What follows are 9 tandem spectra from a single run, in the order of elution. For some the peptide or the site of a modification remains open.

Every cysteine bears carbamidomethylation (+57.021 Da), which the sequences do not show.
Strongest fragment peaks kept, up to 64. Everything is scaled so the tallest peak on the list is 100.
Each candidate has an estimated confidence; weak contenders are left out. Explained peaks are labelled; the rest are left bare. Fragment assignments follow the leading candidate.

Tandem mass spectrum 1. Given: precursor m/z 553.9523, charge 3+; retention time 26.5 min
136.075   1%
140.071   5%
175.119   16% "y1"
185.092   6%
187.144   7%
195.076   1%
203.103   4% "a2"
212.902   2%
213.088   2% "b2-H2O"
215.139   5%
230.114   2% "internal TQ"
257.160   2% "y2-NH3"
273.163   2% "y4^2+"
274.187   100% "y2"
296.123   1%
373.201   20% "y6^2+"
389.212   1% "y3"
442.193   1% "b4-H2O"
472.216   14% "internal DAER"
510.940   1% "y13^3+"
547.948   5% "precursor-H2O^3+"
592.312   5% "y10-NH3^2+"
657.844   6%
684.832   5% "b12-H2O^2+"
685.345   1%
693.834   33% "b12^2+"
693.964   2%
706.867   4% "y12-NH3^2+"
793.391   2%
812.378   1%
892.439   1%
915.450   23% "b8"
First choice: ETTQLRADAERDVR (confidence 90%)

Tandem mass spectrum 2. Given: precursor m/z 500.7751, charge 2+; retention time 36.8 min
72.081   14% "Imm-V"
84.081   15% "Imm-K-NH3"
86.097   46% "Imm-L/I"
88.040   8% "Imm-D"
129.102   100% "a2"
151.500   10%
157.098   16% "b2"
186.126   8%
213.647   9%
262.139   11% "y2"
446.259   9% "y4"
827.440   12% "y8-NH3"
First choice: GVNNGLALDK (confidence 90%)

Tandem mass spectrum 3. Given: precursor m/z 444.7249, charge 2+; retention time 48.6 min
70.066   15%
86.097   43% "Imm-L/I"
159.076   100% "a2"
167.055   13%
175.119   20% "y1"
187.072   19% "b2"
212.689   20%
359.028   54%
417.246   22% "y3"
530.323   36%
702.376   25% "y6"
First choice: DAGDLLER (confidence 98%)

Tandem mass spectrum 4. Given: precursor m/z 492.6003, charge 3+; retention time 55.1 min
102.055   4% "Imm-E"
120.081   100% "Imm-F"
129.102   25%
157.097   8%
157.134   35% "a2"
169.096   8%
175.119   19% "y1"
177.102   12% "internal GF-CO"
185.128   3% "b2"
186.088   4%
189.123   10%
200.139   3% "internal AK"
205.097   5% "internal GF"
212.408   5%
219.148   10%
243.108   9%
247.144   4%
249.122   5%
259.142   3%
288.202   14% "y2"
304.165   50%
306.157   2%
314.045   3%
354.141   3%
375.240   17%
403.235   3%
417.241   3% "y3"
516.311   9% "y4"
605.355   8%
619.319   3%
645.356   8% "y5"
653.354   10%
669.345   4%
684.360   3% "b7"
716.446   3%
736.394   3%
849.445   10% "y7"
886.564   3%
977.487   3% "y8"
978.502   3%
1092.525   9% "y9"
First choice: AIAKDQGFEVEIR (confidence 99%)

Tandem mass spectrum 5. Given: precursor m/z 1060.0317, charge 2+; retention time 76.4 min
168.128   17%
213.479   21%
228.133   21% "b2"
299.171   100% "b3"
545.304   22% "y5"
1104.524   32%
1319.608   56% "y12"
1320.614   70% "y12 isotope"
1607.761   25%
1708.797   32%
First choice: LNALTSSLSEATEQEAQQAK (confidence 60%); something else (confidence 40%)

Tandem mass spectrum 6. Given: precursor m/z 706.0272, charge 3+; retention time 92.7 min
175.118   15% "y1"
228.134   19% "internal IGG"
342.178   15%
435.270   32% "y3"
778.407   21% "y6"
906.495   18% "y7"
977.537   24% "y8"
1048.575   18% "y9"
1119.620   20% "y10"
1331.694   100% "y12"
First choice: GVIGGAGASDPDAAAKVEDLFR (confidence 90%)

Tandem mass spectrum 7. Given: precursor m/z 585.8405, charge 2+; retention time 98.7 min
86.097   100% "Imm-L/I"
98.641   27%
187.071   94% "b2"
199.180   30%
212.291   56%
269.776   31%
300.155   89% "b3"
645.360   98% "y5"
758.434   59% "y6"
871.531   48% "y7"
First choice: GELLIEEVIR (confidence 90%)

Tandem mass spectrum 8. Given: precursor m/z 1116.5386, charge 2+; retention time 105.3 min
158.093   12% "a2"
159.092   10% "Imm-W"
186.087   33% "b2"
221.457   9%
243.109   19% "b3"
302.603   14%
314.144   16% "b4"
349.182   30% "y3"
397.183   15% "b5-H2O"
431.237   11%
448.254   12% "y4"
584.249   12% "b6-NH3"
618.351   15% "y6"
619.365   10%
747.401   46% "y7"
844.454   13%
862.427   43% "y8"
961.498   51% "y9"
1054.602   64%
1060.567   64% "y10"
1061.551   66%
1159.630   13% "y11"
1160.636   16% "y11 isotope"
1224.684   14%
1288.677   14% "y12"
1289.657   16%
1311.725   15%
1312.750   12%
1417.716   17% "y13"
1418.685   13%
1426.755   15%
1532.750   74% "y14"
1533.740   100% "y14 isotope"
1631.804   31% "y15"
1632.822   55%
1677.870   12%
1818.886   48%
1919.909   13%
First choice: NAGATWVDEEVVVDEGLVSSR (confidence 99%)

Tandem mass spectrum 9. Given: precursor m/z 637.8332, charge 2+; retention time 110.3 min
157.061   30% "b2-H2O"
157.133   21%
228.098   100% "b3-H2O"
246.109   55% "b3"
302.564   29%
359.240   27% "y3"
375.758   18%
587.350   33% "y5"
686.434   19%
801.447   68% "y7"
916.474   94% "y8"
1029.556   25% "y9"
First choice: SSALDDVLDAIR (confidence 90%)

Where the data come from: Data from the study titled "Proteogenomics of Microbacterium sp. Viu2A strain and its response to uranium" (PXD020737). The sample analysed here came from Microbacterium sp. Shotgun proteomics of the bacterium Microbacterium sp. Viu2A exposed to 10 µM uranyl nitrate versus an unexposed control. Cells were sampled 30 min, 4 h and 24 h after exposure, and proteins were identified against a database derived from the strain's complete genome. Recorded for this sample: strain: Viu2A. The digesting enzyme was trypsin. MS used: Q Exactive HF.